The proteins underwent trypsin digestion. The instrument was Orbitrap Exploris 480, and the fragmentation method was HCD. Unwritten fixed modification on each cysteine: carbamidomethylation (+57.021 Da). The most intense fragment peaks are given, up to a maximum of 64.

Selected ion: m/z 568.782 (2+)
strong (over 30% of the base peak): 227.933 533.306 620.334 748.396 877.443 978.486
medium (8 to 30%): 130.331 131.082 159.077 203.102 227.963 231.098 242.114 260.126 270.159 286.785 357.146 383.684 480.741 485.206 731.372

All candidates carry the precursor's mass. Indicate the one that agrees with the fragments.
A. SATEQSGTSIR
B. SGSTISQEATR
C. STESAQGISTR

The answer is A. A count of matched b and y ions gives 7 for A, 0 for B and 1 for C.

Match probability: 99%
Peak assignments: y5 (533.306), y6 (620.334), y7 (748.396), y8 (877.443), y9 (978.486), b2 (159.077), b3 (260.126), y7-NH3 (731.372), y9-H2O++ (480.741), b3-H2O (242.114), a2 (131.082), int. TE-CO (203.102), int. TE (231.098)